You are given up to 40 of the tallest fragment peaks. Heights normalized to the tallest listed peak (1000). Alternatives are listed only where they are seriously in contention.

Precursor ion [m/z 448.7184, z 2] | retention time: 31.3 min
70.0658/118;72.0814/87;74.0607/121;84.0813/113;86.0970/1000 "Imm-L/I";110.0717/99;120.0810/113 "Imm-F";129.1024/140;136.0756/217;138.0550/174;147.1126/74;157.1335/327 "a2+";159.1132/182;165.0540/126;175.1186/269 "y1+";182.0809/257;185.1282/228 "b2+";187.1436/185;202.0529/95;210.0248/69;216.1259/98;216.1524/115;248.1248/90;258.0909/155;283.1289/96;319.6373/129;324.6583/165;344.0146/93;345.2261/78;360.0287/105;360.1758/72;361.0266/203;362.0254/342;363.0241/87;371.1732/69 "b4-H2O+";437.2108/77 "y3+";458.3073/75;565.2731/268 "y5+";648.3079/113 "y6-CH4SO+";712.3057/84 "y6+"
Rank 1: IAM(ox)GAFDR (very strong)
Modified residues: oxidation on M3 | Molecular formula: C38H61N11O12S | Theoretical neutral mass: 895.4222 Da | Matched intensity: 39% | Cleavages seen: 4 of 7 | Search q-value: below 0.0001 | Protein: Medium-chain specific acyl-CoA dehydrogenase, mitochondrial (Acadm, P45952) | Residues: 272-279 | Neutral mass: 895.422 Da | Order taken from the database: I1-A2, G4-A5, F6-D7

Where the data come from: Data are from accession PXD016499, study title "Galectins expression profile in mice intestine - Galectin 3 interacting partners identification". Organism of origin: Mus musculus. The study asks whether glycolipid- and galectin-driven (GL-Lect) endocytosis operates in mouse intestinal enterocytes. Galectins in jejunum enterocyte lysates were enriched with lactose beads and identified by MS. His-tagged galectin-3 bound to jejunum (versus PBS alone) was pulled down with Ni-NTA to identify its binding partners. Experimental condition: strain: C57BL/6; material: jejunum enterocytes. Digestion of the proteins employed trypsin. Fragmentation type: HCD.